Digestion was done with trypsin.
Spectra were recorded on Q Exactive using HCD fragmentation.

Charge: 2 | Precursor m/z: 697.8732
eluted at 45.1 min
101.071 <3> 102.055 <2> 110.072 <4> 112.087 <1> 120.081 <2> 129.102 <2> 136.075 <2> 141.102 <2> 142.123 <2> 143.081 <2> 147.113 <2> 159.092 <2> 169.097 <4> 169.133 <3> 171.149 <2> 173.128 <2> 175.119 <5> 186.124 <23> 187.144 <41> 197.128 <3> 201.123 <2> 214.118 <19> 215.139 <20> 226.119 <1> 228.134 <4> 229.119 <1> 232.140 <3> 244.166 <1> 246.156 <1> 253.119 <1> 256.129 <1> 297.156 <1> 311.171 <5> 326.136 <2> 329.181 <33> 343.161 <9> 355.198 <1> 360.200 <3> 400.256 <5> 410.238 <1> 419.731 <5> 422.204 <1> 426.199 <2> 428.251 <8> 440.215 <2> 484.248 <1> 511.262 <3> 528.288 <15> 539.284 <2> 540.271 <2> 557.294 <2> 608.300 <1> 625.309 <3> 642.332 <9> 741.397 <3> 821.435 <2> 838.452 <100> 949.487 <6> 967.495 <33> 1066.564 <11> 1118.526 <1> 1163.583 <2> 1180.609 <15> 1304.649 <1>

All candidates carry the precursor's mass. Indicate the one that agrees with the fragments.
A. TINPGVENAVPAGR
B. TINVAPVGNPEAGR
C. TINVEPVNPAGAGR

Answer: C
Match counts for b and y ions: 7 for A, 10 for B and 16 for C.

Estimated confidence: secure
Assignments: 102.055 = Imm-E, 112.087 = Imm-R-NH3, 141.102 = int(PA-CO), 169.097 = int(PA), 175.119 = y1, 186.124 = int(NV-CO), 187.144 = a2, 197.128 = b2-H2O, 201.123 = int(VE-CO), 214.118 = int(NV), 215.139 = b2, 226.119 = int(PAG), 228.134 = int(IN), 229.119 = int(VE), 232.140 = y2, 297.156 = int(PAGA), 311.171 = b3-H2O, 329.181 = b3, 343.161 = int(NVE), 360.200 = y4, 400.256 = a4, 410.238 = b4-H2O, 419.731 = y9++, 428.251 = b4, 440.215 = int(NVEP), 484.248 = y10++, 511.262 = y6-NH3, 528.288 = y6, 539.284 = b5-H2O, 540.271 = b5-NH3, 557.294 = b5, 625.309 = y7-NH3, 642.332 = y7, 741.397 = y8, 838.452 = y9, 949.487 = y10-H2O, 967.495 = y10, 1066.564 = y11, 1180.609 = y12